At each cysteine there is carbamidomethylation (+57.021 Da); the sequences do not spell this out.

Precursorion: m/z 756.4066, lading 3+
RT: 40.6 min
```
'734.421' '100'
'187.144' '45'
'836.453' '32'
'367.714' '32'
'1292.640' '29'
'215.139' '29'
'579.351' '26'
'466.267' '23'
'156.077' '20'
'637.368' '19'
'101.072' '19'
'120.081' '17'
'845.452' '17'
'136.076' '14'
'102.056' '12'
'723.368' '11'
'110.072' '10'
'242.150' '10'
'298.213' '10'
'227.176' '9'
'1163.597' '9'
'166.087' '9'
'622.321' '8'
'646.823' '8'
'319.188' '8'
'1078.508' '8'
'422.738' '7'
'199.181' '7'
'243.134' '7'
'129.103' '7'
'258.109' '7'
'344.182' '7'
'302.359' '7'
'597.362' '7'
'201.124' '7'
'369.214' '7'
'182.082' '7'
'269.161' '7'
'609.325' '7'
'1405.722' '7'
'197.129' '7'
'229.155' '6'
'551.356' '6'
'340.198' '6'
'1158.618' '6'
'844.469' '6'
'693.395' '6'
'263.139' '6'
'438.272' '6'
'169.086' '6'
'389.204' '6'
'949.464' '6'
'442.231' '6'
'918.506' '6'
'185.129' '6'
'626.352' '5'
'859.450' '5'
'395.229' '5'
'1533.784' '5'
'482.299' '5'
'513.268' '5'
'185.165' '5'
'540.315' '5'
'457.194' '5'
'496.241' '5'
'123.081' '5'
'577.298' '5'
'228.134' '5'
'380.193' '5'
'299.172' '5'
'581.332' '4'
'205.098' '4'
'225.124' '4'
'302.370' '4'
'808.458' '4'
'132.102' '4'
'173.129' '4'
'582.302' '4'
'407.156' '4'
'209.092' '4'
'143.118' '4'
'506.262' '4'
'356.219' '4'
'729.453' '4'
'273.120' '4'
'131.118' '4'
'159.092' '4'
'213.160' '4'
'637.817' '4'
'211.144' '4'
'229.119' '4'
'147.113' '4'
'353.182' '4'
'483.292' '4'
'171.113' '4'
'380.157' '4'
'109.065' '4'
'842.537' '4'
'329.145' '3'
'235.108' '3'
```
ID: TLEIEHLPTEEIQPPSLAIH
Match probability: 0.99
PTMs: none; Elemental formula: C102H163N25O33; Error: +5.9 ppm; Intensity explained: 66%; Bonds covered: 13 of 19
Identified fragments:
mz,ion
156.077,y1
269.161,y2
340.198,y3
540.315,y5
637.368,y6
319.188,y6++
734.421,y7
367.714,y7++
215.139,b2
344.182,b3
723.368,b6
836.453,b7
1163.597,b10
582.302,b10++
1292.640,b11
646.823,b11++
1405.722,b12
1533.784,b13
844.469,y8-H2O
845.452,y8-NH3
422.738,y8-H2O++
197.129,b2-H2O
353.182,b6-H2O++
637.817,b11-H2O++
187.144,a2
808.458,a7
173.129,int. SL-CO
185.129,int. LA
201.124,int. SL
211.144,int. LP
225.124,int. LE-H2O
242.150,int. IQ
243.134,int. LE
298.213,int. LAI
356.219,int. LEI
369.214,int. PSLA
380.193,int. IEH
395.229,int. PPSL
457.194,int. PTEE
466.267,int. PPSLA
482.299,int. PSLAI
579.351,int. PPSLAI
101.072,imm(Q)
102.056,imm(E)
110.072,imm(H)

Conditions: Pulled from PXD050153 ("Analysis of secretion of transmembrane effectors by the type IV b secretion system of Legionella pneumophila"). Source species: Legionella pneumophila. Sucrose gradient membrane fractionation into 12 fractions, optional 8 M urea extraction, SDS-PAGE, in-gel trypsin/chymotrypsin digestion; Easy-nLC 1200 reversed phase 57 or 87 min gradient, Q Exactive HF data-dependent HCD. The sample was digested using trypsin. Fragmentation method: HCD.